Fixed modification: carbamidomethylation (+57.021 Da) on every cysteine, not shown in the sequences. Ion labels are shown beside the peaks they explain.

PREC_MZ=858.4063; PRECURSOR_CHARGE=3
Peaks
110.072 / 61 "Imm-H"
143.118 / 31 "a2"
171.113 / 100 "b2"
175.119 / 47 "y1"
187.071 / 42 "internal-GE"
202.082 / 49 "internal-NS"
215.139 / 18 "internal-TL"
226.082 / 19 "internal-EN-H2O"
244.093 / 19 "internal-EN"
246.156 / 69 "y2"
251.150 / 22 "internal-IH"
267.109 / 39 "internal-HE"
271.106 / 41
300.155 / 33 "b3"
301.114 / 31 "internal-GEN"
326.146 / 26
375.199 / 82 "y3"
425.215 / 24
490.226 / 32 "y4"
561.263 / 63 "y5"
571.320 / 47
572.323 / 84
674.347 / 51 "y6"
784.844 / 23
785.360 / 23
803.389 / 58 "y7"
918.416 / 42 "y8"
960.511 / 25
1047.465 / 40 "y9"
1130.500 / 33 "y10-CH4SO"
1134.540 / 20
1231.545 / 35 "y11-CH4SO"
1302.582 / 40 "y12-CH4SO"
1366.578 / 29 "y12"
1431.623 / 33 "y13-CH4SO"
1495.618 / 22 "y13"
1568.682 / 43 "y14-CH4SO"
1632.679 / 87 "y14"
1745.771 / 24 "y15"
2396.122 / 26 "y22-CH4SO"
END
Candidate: IGENSTLLIHEATM[Oxidation]EDELADEAR [near certain, 99%]
Calculated monoisotopic mass: 2572.1963 Da
Error: +0.3 ppm
Share of listed intensity explained: 81%
Cleavages seen: 15 of 22
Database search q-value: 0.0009
Measured neutral mass: 2572.197 Da
Stretches of unproven order: I1-G2, N4-L8, A12-M14

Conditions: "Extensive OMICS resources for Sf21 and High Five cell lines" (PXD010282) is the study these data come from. The study covers Spodoptera frugiperda and Trichoplusia ni. Sample conditions: strain: Sf21; material: cells; extract: tryptic peptides, high pH reversed-phase prefractionated; method: MaxQuant Andromeda peak list, HCD FTMS. Proteins were proteolysed with trypsin. Charge deconvolution was applied to those fragments whose charge was readable.